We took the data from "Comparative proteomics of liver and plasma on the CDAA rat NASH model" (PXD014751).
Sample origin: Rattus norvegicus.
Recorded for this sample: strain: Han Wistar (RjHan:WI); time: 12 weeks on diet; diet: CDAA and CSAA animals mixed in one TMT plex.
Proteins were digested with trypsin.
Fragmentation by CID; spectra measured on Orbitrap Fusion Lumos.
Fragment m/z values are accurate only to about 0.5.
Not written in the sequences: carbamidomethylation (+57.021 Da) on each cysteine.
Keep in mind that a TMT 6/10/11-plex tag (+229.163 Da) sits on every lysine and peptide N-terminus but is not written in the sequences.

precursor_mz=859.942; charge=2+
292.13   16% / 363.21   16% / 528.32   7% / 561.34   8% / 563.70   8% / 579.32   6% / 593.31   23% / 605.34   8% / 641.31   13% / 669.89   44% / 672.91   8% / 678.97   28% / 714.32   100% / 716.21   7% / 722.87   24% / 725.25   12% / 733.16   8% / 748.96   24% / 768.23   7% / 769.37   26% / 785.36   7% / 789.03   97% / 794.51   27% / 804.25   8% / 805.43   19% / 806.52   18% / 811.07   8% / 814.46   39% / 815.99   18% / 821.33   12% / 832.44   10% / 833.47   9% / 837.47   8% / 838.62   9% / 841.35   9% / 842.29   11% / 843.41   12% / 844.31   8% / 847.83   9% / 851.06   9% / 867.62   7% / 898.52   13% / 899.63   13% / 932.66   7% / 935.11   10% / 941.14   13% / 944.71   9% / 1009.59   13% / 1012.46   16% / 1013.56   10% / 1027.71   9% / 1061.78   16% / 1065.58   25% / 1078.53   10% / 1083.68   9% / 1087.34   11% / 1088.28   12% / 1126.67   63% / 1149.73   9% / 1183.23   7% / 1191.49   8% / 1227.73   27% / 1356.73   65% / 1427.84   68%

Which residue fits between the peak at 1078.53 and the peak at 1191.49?
Taking the difference yields 112.96, in agreement with leucine or isoleucine (L/I), residue mass 113.08.

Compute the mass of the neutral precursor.
1717.869 Da, found by subtracting 1.00728 from the m/z and multiplying the difference by 2.

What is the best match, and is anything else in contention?
AGGILQEDITEACL
Confidence: 99%

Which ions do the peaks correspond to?
292.13	y(2)
363.21	y(3)
528.32	b(4)
593.31	y(5)
641.31	b(5)
769.37	b(6)
821.33	y(7)
851.06	precursor-18(2+)
898.52	b(7)
1078.53	y(9)
1126.67	b(9)
1191.49	y(10)
1227.73	b(10)
1356.73	b(11)
1427.84	b(12)

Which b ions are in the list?
b4, b5, b6, b7, b9, b10, b11 and b12.

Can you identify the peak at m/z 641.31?
Peak at m/z 641.31, assigned b(5): the first 5 residues (AGGIL), charge 1+.